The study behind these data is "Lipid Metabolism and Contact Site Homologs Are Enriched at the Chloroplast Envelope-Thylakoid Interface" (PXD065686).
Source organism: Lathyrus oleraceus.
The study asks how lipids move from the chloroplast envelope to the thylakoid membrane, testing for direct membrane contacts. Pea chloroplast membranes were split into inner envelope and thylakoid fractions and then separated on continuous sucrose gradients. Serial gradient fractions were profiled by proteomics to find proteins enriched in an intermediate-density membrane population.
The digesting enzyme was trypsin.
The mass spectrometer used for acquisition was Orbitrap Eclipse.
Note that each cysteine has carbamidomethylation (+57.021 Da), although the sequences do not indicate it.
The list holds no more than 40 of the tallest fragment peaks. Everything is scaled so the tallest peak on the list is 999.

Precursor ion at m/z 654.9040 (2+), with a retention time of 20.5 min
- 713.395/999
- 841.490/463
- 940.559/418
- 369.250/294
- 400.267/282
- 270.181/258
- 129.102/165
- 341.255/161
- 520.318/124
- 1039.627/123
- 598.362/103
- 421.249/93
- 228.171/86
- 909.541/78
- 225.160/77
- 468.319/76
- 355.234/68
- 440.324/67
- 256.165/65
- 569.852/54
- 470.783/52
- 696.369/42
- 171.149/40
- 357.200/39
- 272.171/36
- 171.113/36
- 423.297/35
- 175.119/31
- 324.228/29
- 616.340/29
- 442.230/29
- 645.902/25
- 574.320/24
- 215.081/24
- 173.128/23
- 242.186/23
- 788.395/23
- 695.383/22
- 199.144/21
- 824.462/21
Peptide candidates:
1. LGVVVKPTDKPR [almost certain, 99%]
Modified residues: none
Calculated mass: 1307.7925 Da
Mass error: +0.7 ppm
Share of listed intensity explained: 91%
Bond coverage: 10 of 11
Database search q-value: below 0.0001
From protein: 30S ribosomal protein 3, chloroplastic (KIW84_011224, A0A9D4YP99)
Residues: 71-82
Residues the ladder does not order: T8-D9
Explained peaks:
* 171.11 = b2
* 171.15 = int VV-CO
* 175.12 = y1
* 199.14 = int VV
* 228.17 = int VK
* 242.19 = a3
* 256.17 = int GVV
* 270.18 = b3
* 272.17 = y2
* 341.26 = a4
* 355.23 = int GVVV
* 357.20 = y6^2
* 369.25 = b4
* 400.27 = y3
* 421.25 = y7^2
* 440.32 = a5
* 442.23 = int KPTD
* 468.32 = b5
* 470.78 = y8^2
* 520.32 = y9^2
* 569.85 = y10^2
* 598.36 = y11^2
* 616.34 = y5
* 645.90 = parent-H2O^2
* 695.38 = y6-H2O
* 696.37 = y6-NH3
* 713.40 = y6
* 824.46 = y7-NH3
* 841.49 = y7
* 909.54 = b9
* 940.56 = y8
* 1039.63 = y9